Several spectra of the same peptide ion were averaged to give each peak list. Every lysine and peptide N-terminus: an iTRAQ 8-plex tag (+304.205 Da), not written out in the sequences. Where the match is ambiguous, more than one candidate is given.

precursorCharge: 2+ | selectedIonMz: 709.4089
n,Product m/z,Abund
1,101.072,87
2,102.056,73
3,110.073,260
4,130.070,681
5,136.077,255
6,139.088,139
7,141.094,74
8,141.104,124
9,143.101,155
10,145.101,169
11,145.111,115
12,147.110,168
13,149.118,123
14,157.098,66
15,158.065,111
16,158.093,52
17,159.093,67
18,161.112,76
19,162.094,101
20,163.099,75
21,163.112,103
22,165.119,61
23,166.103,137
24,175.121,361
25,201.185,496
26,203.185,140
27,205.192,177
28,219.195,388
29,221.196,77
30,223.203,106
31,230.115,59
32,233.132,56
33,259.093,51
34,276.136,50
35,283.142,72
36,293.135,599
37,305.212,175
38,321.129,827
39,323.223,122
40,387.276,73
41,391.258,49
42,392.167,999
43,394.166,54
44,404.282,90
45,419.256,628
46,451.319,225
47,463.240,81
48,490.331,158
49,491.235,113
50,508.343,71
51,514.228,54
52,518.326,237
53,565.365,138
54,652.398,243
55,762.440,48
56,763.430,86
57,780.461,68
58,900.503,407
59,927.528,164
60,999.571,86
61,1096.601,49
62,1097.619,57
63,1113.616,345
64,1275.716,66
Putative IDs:
- NVPWTELVR (0.99)
Modified residues: only the fixed ones; Elemental formula: C58[13C]7H104N17[15N]O17; Monoisotopic mass: 1416.8032 Da; Backbone bonds with an ion: 4 of 8; Residues whose order the peaks leave open: P3-E6, L7-V8
Explained peaks:
102.056	Imm-E
158.093	y1-NH3
159.093	Imm-W
175.121	y1
305.212	cleaved tag
387.276	y3
391.258	a1
419.256	b1
490.331	a2
518.326	b2
900.503	y7
999.571	y8

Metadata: Organism: Escherichia coli. Fragmented by HCD.